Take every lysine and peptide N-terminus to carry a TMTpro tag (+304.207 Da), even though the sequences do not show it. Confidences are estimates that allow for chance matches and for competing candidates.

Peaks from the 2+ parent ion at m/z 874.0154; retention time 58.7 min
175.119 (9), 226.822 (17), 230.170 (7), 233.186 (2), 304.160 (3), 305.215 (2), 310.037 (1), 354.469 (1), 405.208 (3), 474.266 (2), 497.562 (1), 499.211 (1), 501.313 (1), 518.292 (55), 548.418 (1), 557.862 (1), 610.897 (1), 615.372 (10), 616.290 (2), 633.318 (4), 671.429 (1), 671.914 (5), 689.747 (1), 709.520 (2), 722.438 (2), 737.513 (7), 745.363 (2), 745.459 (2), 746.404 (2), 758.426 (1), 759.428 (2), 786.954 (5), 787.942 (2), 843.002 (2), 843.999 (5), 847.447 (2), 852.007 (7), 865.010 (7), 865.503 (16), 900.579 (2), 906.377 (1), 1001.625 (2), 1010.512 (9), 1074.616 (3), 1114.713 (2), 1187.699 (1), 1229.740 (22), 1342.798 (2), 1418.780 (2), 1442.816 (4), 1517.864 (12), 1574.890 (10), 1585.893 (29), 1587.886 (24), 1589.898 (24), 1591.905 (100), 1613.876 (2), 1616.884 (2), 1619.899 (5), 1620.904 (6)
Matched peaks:
m/z 175.119: y1+
m/z 304.160: y2+
m/z 305.215: intact tag
m/z 405.208: y3+
m/z 518.292: y4+
m/z 557.862: b4++
m/z 615.372: b5++
m/z 616.290: y5-NH3+
m/z 633.318: y5+
m/z 671.914: b6++
m/z 709.520: a1+
m/z 722.438: b7++
m/z 737.513: b1+
m/z 746.404: y6+
m/z 786.954: b8++
m/z 847.447: y7+
m/z 865.010: prec-H2O++
m/z 865.503: prec-NH3++
m/z 900.579: b2+
m/z 1001.625: b3+
m/z 1010.512: y8+
m/z 1114.713: b4+
m/z 1229.740: b5+
Sequence: KYTIDLTER (99%)
Formula: C66[13C]14H133N15[15N]4O23
Precursor mass error: -0.6 ppm
Explained intensity: 38%
Bonds covered: 8 of 8
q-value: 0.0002

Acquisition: Proteolytic enzyme: trypsin. Instrument | Orbitrap Fusion Lumos.